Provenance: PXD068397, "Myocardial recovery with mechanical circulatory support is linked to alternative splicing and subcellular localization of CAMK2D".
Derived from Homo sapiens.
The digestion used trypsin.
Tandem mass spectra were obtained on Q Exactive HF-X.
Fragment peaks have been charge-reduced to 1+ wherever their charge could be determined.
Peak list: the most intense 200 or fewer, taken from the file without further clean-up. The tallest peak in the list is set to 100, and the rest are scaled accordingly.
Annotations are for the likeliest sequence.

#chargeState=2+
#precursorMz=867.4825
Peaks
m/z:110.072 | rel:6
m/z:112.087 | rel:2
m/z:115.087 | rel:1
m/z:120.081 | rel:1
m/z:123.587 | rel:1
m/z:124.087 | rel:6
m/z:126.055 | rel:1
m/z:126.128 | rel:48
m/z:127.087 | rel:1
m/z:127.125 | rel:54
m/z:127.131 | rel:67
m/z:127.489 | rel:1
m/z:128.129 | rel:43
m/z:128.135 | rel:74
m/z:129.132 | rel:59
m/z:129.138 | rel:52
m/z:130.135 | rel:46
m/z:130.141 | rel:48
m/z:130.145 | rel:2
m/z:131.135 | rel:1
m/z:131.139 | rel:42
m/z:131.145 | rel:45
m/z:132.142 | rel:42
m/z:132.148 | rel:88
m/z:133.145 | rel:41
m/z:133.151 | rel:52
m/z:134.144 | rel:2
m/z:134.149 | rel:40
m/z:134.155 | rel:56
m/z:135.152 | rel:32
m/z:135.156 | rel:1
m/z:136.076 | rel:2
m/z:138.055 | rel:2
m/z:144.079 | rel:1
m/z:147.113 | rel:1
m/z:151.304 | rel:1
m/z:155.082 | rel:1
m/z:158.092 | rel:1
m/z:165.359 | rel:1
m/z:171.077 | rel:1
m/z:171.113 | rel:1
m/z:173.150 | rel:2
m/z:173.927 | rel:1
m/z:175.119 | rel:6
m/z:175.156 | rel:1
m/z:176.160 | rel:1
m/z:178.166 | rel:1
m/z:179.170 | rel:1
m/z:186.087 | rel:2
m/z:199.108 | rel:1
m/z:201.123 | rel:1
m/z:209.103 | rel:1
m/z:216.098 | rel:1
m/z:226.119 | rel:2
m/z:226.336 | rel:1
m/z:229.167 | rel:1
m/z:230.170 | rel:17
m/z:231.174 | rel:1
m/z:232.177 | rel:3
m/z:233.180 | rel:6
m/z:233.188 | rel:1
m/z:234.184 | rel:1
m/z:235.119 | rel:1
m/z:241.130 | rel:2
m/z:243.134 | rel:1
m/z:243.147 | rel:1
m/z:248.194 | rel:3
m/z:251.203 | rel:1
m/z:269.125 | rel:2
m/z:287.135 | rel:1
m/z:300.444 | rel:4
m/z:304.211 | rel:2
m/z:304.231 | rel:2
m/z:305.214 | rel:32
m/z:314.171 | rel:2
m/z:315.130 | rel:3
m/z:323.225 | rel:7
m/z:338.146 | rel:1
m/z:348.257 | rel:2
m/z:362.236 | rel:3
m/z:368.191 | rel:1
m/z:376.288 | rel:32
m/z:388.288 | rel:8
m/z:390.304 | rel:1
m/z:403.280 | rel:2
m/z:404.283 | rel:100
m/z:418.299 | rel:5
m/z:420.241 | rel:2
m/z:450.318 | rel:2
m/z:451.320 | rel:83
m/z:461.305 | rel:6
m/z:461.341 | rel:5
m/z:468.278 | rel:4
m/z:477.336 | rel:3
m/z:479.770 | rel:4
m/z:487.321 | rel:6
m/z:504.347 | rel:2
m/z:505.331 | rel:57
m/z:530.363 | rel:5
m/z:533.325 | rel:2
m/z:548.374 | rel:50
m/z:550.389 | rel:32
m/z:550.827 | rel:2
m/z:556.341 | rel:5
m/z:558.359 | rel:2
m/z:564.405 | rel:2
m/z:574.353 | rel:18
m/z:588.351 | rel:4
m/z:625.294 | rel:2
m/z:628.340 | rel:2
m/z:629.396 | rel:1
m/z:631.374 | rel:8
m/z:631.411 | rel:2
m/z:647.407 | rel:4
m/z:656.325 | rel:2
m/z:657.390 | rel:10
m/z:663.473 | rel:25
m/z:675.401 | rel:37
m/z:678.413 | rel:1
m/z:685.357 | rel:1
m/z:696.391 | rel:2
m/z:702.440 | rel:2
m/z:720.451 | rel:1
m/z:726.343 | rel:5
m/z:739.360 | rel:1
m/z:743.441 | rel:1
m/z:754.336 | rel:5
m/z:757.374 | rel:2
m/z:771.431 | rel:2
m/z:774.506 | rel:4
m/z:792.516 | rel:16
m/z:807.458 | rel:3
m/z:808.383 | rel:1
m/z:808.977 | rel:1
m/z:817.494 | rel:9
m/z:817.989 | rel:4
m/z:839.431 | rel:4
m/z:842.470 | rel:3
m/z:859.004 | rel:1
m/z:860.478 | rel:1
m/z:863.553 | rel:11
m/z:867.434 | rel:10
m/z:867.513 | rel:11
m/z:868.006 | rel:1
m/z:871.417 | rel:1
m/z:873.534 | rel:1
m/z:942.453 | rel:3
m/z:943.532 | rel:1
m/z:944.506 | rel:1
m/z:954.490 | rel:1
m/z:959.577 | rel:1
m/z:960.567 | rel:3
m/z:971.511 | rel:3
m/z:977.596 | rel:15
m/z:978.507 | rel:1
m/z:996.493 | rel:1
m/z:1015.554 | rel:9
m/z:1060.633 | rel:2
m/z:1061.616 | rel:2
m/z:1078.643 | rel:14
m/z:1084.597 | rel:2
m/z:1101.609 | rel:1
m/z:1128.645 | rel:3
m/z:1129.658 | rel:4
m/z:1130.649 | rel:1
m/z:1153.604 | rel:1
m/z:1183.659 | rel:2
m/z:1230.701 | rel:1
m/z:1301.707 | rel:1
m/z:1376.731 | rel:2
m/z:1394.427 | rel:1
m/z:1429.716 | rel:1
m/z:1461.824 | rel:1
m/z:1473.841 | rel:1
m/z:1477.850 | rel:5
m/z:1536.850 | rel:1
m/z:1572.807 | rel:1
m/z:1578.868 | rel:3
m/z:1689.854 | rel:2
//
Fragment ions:
b1 404.28
reporter ion 132.15
y1 451.32
reporter ion 128.14
reporter ion 127.13
reporter ion 129.13
b2 505.33
reporter ion 134.16
reporter ion 127.13
reporter ion 133.15
reporter ion 129.14
reporter ion 126.13
reporter ion 130.14
reporter ion 130.14
reporter ion 131.15
reporter ion 128.13
reporter ion 131.14
reporter ion 132.14
reporter ion 133.15
reporter ion 134.15
y2 550.39
reporter ion 135.15
cleaved tag 305.21
a1 376.29
y3 663.47
y4 792.52
y6 977.60
y7 1078.64
y5 863.55
b2-H2O 487.32
y4-H2O 774.51
a2 477.34
b6 942.45
int NAE 315.13
y6-NH3 960.57
b3 656.33
y7-H2O 1060.63
int NA 186.09
int TNA-H2O 269.13
y7-NH3 1061.62
int AEL 314.17
b4 757.37
reporter ion 134.14
reporter ion 130.15
int NA-CO 158.09
b4-H2O 739.36
reporter ion 131.14
reporter ion 135.16
int TN 216.10
int TNA 287.14
b5 871.42
int EL 243.13
y6-H2O 959.58
ID: [+304.2071]-VTC[+47.9847]TNAELVK[+304.2071] - 0.90
Theoretical neutral mass: 1732.9526 Da
Precursor error: -1.3 ppm
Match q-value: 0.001
Taxon: Homo sapiens
Residues whose order the peaks leave open: none